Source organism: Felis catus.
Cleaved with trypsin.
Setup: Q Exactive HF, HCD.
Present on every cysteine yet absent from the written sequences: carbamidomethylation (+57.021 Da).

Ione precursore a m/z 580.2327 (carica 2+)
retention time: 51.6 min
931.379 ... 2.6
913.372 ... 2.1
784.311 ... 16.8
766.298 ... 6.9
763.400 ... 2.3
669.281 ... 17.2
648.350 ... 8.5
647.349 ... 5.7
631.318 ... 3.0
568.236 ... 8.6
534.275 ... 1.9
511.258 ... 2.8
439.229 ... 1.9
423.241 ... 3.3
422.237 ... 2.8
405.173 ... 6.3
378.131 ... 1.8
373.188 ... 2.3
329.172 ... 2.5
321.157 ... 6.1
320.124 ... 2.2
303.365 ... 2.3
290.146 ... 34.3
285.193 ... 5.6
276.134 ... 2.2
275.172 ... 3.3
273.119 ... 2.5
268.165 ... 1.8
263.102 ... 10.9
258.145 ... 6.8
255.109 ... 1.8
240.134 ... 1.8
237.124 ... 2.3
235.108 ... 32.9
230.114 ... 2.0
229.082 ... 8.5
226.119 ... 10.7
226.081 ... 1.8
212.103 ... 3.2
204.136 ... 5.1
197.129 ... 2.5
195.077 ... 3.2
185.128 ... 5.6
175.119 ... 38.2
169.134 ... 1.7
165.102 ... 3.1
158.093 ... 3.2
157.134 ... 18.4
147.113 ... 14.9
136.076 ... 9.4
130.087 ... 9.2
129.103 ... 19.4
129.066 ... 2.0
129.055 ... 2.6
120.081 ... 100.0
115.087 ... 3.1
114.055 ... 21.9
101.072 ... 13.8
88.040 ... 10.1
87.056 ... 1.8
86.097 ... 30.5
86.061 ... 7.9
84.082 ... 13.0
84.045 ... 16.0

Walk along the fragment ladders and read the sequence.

The precursor sits at m/z 580.2327 with charge 2+, so the neutral mass is 1158.451 Da.

y-ion series, C-terminus onward, starting at 19.018 (water plus a proton):
y1 175.119: +156.101 = R
y2 290.146: +115.027 = D
y3 405.173: +115.027 = D
y4 568.236: +163.063 = Y
y5 669.281: +101.045 = T
y6 784.311: +115.030 = D
y7 931.379: +147.068 = F
Delta mass, final y ion to intact peptide (MH+): 228.08 = a gap, perhaps M + P, or N + N

Stepping through the b ions from the N-terminus, beginning from a proton (1.007):
b1 114.055: +113.048 = A with the terminal +42.01
b2 229.082: +115.027 = D

The spectrum matches (ac)-ADFDTYDDR, whose calculated mass is 1158.447 Da.

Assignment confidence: 0.99
Ion assignments: 86.06 [a1]; 88.04 [imm. D]; 114.06 [b1]; 120.08 [imm. F]; 136.08 [imm. Y]; 158.09 [y1-17]; 175.12 [y1]; 229.08 [b2]; 235.11 [internal DF-28]; 263.10 [internal DF]; 273.12 [y2-17]; 290.15 [y2]; 378.13 [internal DFD]; 405.17 [y3]; 568.24 [y4]; 669.28 [y5]; 766.30 [y6-18]; 784.31 [y6]; 913.37 [y7-18]; 931.38 [y7]